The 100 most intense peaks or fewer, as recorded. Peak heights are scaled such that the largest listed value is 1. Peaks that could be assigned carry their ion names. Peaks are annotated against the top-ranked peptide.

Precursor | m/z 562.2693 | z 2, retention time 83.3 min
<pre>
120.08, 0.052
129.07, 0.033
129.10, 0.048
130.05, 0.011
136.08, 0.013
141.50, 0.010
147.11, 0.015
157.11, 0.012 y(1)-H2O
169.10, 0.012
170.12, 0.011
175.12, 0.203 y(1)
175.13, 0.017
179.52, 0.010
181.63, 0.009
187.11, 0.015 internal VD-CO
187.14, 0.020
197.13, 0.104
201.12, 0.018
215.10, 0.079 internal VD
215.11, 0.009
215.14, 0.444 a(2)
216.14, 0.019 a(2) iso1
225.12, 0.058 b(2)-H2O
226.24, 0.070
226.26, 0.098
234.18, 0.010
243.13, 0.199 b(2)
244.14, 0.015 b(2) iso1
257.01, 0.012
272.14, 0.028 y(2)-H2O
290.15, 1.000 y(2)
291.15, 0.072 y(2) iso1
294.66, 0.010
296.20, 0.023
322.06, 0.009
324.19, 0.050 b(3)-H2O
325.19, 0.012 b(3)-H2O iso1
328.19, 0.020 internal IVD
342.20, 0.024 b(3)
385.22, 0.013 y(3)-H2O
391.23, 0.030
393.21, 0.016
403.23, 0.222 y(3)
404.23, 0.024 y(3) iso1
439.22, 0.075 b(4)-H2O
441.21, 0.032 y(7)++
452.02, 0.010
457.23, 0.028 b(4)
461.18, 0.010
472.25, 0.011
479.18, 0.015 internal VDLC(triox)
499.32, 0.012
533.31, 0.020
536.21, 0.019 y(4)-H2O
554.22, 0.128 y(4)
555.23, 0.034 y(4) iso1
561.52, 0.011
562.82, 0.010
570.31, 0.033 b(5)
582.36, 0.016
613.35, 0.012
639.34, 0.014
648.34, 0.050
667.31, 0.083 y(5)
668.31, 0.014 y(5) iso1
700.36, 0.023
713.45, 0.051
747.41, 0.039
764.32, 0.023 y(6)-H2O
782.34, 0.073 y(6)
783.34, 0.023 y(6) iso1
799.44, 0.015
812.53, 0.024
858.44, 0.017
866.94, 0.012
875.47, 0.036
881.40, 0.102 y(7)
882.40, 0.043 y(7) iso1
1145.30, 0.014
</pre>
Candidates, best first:
* EIVDLC(triox)LDR	90%
Molecular formula: C45H78N12O19S | Matched intensity: 75% | Neutral mass: 1122.524 Da | Residues whose order the peaks leave open: E1-I2

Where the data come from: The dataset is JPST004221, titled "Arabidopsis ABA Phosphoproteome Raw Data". The sample originates from Arabidopsis thaliana. The proteins underwent trypsin digestion. Instrument used: Q Exactive. Fragmentation used: HCD.